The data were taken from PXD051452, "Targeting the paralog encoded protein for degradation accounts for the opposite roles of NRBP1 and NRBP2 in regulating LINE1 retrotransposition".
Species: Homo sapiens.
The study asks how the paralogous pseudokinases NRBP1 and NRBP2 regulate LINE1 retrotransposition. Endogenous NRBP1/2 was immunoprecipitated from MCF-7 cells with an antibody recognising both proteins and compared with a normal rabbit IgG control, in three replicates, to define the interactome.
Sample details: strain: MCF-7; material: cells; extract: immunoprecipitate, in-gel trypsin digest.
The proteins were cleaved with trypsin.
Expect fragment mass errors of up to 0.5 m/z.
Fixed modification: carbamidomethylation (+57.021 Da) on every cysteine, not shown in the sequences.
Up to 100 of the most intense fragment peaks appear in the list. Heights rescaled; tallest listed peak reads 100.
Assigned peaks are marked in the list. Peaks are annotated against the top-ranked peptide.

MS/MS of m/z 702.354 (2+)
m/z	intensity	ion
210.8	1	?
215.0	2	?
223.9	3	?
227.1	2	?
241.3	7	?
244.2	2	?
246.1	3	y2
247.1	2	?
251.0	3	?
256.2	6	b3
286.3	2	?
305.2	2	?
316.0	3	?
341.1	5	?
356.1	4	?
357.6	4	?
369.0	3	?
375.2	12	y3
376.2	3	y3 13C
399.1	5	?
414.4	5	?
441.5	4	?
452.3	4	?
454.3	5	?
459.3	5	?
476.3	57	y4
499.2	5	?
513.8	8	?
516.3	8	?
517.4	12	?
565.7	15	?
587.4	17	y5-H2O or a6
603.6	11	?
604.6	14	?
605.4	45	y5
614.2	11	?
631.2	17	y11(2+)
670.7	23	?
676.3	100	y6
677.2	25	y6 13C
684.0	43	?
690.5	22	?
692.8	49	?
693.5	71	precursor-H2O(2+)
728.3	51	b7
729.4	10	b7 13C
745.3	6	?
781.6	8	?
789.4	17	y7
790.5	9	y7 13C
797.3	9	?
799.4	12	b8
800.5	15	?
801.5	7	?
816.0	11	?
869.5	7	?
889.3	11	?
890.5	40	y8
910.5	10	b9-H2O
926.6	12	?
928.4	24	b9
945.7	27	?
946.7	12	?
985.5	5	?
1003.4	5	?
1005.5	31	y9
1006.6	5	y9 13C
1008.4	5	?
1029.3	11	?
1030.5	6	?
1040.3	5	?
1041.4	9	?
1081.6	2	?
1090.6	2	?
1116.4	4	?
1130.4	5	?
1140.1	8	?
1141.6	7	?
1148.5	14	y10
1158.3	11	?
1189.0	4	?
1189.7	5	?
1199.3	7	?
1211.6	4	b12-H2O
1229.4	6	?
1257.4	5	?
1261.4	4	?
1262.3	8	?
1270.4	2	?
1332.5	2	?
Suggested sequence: AALE(me)DTLAETEAR (0.90)
Bond coverage: 10 of 12
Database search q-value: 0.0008
Organism: Homo sapiens